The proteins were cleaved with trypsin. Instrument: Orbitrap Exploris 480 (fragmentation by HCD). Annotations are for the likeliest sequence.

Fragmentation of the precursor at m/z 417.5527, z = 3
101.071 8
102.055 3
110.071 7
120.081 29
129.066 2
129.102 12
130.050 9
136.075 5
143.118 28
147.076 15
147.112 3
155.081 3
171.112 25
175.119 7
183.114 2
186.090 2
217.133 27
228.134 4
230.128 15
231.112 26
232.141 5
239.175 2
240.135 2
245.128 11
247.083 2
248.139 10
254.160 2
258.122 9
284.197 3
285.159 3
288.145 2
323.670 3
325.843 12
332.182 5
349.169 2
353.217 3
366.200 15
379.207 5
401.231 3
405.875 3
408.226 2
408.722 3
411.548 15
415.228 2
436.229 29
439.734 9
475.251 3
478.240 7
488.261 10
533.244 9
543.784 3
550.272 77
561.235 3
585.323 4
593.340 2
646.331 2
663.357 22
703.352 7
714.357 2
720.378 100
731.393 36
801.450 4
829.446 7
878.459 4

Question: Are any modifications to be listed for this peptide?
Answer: No, nothing to report.

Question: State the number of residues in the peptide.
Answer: 10 residues.

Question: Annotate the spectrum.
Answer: [(101.071, "a1"), (110.071, "imm H"), (120.081, "imm F"), (129.066, "y1-H2O"), (130.050, "y1-NH3"), (147.076, "y1"), (231.112, "y4-NH3++"), (248.139, "a2"), (258.122, "b2-H2O"), (325.843, "y8+++"), (366.200, "y6++"), (401.231, "internal-FPR"), (411.548, "p-H2O+++"), (439.734, "y7++"), (475.251, "b8-H2O++"), (478.240, "y4"), (488.261, "y8++"), (543.784, "b9-H2O++"), (585.323, "internal-PRPPH"), (731.393, "y6"), (878.459, "y7")]

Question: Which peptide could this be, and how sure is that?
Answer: QFPFPRPPHQ, 99%